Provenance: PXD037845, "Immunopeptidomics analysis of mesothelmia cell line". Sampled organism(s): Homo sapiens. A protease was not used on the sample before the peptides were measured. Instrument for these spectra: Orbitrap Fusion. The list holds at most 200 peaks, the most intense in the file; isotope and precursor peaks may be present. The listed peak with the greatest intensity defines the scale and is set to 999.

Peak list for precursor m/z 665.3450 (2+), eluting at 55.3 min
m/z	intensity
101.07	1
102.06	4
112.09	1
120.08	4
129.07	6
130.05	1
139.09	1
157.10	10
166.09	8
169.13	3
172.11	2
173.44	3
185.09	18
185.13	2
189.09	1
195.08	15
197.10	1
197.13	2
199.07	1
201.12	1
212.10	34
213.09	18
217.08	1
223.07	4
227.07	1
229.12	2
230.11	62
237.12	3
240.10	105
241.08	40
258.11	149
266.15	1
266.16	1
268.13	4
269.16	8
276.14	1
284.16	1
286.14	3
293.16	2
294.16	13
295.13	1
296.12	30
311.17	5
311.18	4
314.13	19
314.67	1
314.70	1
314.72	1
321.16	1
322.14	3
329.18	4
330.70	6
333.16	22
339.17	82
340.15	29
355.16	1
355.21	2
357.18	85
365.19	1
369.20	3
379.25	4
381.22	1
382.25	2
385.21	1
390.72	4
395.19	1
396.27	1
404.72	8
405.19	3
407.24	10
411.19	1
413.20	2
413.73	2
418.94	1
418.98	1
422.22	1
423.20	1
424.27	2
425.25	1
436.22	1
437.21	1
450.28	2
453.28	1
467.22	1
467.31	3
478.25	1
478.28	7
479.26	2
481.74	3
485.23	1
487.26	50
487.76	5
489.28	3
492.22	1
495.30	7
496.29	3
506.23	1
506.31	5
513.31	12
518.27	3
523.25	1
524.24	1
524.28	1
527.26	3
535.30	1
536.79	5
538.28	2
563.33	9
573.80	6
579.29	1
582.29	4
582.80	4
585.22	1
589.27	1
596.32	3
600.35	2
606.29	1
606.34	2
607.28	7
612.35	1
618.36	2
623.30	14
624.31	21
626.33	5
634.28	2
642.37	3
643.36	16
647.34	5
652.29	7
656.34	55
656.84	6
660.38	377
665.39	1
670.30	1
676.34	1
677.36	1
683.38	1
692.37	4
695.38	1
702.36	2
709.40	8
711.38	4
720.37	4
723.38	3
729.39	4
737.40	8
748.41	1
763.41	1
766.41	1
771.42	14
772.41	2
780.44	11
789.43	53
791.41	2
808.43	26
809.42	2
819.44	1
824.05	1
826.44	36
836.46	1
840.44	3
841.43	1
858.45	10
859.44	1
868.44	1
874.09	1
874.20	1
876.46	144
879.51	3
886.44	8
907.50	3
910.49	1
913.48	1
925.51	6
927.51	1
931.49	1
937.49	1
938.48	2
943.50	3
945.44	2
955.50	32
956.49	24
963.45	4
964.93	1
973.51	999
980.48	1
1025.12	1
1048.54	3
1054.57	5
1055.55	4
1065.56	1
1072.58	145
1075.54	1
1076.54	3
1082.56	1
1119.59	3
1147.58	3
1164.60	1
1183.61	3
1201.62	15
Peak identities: y(1) at 166.09; y(2) at 237.12; y(4) at 506.31; y(5) at 563.33; y(6) at 660.38; y(6)++ at 330.70; y(7) at 789.43; y(8) at 876.46; y(9) at 973.51; y(9)++ at 487.26; y(10) at 1072.58; y(10)++ at 536.79; y(11) at 1201.62; b(2) at 258.11; b(3) at 357.18; b(6) at 670.30; b(9) at 980.48; b(11) at 1164.60; b(11)++ at 582.80; y(4)-NH3 at 489.28; y(6)-NH3 at 643.36; y(7)-H2O at 771.42; y(8)-H2O at 858.45; y(8)-NH3 at 859.44; y(9)-H2O at 955.50; y(9)-NH3 at 956.49; y(10)-H2O at 1054.57; y(10)-NH3 at 1055.55; y(11)-H2O at 1183.61; b(2)-H2O at 240.10; b(2)-NH3 at 241.08; b(3)-H2O at 339.17; b(3)-NH3 at 340.15; b(4)-H2O at 436.22; b(4)-NH3 at 437.21; b(5)-H2O at 523.25; b(5)-NH3 at 524.24; b(6)-H2O at 652.29; b(9)-NH3 at 963.45; b(9)-H2O++ at 481.74; b(10)-NH3 at 1076.54; b(10)-H2O++ at 538.28; b(11)-NH3 at 1147.58; b(11)-H2O++ at 573.80; a(2) at 230.11; a(3) at 329.18; p-H2O++ at 656.34; PS-CO internal at 157.10; VP-CO internal at 169.13; PS internal at 185.09; LA internal at 185.13; SE-CO internal at 189.09; VP internal at 197.13; SE-H2O internal at 199.07; EV-CO internal at 201.12; SE internal at 217.08; EV internal at 229.12; VPS-H2O internal at 266.15; VPS internal at 284.16; PSE-H2O internal at 296.12; PGR internal at 311.18; PSE internal at 314.13; PSEP internal at 411.19; EVPS internal at 413.20; PGRL internal at 424.27; PGRLA internal at 495.30; PSEPGR internal at 624.31; Imm-E at 102.06; Imm-R-NH3 at 112.09; Imm-F at 120.08; y(9)++ isotope at 487.76; p-H2O++ isotope at 656.84
Best hit: QEVPSEPGRLAF
Reliability: firm, 99%
Modified residues: none
Calculated mass: 1328.6725 Da
Precursor mass error: +2.2 ppm
Matched intensity: 85%
Backbone bonds with an ion: 11 of 11
Taxon: Homo sapiens
Residues whose order the peaks leave open: none